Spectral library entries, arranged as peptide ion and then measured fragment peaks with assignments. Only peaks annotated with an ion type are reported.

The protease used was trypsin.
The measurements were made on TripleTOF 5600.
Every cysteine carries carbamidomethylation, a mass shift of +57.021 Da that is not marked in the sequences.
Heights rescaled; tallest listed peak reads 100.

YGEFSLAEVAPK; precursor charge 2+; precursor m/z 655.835
136.073 60 immonium Y
193.094 14 a2
221.096 41 b2
244.165 69 y2
315.207 38 y3
350.136 70 b3
401.202 14 internal SLAE
414.278 17 y4
497.203 14 b4
543.312 17 y5
614.356 100 y6
727.432 53 y7
814.465 96 y8
943.509 9 y9-H2O
961.548 20 y9
1090.596 6 y10
ID confidence: secure, 99%

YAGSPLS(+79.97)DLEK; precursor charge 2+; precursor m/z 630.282
136.075 96 immonium Y
207.115 96 a2
235.109 77 b2
258.147 17 y2-H2O
292.134 24 b3
361.157 26 b4-H2O
379.162 36 b4
389.241 32 y3
504.264 15 y4
573.287 51 y5-H3PO4
621.774 41 precursor-NH3^2
671.274 19 y5
686.371 28 y6-H3PO4
783.425 100 y7-H3PO4
870.464 26 y8-H3PO4
881.396 43 y7
927.480 56 y9-H3PO4
998.528 15 y10-H3PO4
1025.437 20 y9
ID confidence: secure, 99%

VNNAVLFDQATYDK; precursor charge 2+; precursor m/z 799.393
214.118 14 b2
229.091 7 internal NN
262.137 8 y2
285.152 8 internal NAV
300.129 18 internal NNA
311.135 6 b3-NH3
328.161 15 b3
371.203 5 a4
381.190 3 b4-H2O
382.171 15 b4-NH3
399.196 35 b4
425.201 12 y3
464.208 5 internal QATY
470.269 3 a5
481.240 9 b5-NH3
498.262 17 b5
526.250 15 y4
594.325 8 b6-NH3
597.289 9 y5
611.345 9 b6
708.311 5 y6-NH3
725.341 12 y6
741.382 4 b7-NH3
840.372 23 y7
987.438 55 y8
1100.523 95 y9
1199.592 47 y10
1270.625 7 y11
1384.664 10 y12
1597.781 100 precursor
ID confidence: secure, 98%

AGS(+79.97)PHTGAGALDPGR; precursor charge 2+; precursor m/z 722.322
110.071 3 immonium H
175.119 10 y1
239.114 3 internal HT
311.185 3 y3-H2O
312.164 6 y3-NH3
329.194 100 y3
432.196 4 b5-H3PO4
444.216 4 y4
530.171 3 b5
533.255 3 b6-H3PO4
566.286 4 y12-NH3^2
574.794 6 y12^2
673.340 12 precursor-H3PO4^2
685.367 6 y7
713.817 7 precursor-NH3^2
813.422 11 y9
914.469 11 y10
1000.422 3 b11
1017.472 6 b12-H3PO4
1115.465 6 b12
1217.608 5 y13-H3PO4
ID confidence: secure, 99%

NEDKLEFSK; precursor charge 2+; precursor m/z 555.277
120.081 11 immonium F
130.087 7 y1-NH3
147.114 8 y1
216.096 7 a2
216.133 8 y2-H2O
226.082 9 b2-H2O
234.145 21 y2
244.092 9 b2
359.119 5 b3
381.210 17 y3
470.185 4 b4-NH3
486.257 4 internal EDKL
489.256 4 y8-H2O^2
492.245 7 y4-H2O
510.253 14 y4
582.295 5 b5-H2O
600.302 5 b5
605.334 4 y5-H2O
623.341 22 y5
729.350 6 b6
751.431 8 y6
866.458 23 y7
1109.547 100 precursor
ID confidence: secure, 99%

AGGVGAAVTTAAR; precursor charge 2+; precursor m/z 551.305
129.065 10 b2
129.102 14 internal GV-CO
157.098 4 internal GV
158.092 4 a3
175.118 10 y1
186.087 13 b3
200.103 6 internal GAA
229.130 5 y2-NH3
257.160 33 a4
285.156 12 b4
300.165 5 y3-NH3
317.191 4 y3
385.218 8 a6
395.203 5 b6-H2O
413.213 8 b6
418.238 9 y4
456.258 4 a7
466.238 5 b7-H2O
484.252 6 b7
519.289 34 y5
618.357 35 y6
689.395 48 y7
760.431 21 y8
817.455 100 y9
1101.601 9 precursor
ID confidence: secure, 99%